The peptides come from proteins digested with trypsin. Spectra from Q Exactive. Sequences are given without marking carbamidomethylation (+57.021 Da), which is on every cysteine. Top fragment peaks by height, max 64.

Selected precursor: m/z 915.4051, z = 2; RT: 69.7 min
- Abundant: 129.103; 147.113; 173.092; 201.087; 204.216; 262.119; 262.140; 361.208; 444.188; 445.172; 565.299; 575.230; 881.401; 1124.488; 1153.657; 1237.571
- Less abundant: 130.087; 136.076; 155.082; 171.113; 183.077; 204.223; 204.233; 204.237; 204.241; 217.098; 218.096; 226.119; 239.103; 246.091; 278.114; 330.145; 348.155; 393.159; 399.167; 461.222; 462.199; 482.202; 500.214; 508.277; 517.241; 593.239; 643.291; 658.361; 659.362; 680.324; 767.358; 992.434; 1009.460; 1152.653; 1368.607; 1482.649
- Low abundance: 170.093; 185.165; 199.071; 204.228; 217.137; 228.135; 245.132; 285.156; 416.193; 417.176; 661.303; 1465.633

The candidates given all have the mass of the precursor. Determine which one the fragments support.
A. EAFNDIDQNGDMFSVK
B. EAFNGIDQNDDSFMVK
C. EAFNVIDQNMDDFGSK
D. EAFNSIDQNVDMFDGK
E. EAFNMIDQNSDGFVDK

The peptide is EAFNMIDQNSDGFVDK (E).

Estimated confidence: 0.99
Interpreted peaks: y1-H2O at 129.10 | y1-NH3 at 130.09 | y1 at 147.11 | a2 at 173.09 | b2-H2O at 183.08 | b2 at 201.09 | int. MI-CO at 217.14 | int. NM-CO at 218.10 | int. MI at 245.13 | int. NM at 246.09 | int. FN at 262.12 | y2 at 262.14 | b3-H2O at 330.15 | b3 at 348.16 | y3 at 361.21 | int. FNM at 393.16 | b4-H2O at 444.19 | b4-NH3 at 445.17 | b4 at 462.20 | y4 at 508.28 | y5 at 565.30 | b5-H2O at 575.23 | b5 at 593.24 | y6 at 680.32 | y7 at 767.36 | y8 at 881.40 | y9-NH3 at 992.43 | y9 at 1009.46 | y10 at 1124.49 | y11 at 1237.57 | y12 at 1368.61 | y13-NH3 at 1465.63 | y13 at 1482.65